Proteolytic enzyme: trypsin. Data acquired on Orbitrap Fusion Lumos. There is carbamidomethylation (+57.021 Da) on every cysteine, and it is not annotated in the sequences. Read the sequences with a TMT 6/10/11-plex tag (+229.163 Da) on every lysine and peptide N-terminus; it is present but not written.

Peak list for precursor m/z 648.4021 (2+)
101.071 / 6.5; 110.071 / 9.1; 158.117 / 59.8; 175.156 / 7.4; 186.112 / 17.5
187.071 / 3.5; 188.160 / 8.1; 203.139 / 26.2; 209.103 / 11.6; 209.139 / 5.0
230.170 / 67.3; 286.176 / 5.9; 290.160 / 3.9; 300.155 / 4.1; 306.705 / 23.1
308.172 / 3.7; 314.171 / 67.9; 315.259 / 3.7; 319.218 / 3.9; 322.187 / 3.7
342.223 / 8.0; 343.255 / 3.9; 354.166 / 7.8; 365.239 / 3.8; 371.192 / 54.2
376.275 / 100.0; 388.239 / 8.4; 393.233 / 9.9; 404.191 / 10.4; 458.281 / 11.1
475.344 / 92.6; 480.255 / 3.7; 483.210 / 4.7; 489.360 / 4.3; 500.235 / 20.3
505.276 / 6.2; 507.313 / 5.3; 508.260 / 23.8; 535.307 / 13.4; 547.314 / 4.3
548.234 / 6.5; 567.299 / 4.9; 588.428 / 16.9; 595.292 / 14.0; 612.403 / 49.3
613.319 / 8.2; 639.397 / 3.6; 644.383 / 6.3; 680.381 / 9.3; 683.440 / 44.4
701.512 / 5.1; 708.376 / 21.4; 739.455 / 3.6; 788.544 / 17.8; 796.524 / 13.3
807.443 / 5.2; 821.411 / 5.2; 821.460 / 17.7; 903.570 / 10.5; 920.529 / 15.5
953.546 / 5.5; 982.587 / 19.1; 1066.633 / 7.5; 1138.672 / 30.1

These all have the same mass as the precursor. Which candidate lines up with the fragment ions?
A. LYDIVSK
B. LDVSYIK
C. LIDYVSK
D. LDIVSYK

B

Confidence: 95%
Peaks accounted for:
- 376.28: y1+
- 230.17: whole tag
- 920.53: b6+
- 458.28: b2+
- 644.38: b4+
- 953.55: y6+
- 807.44: b5+
- 489.36: y2+
- 343.26: b1+
- 315.26: a1+
- 639.40: prec-H2O++
- 739.46: y4+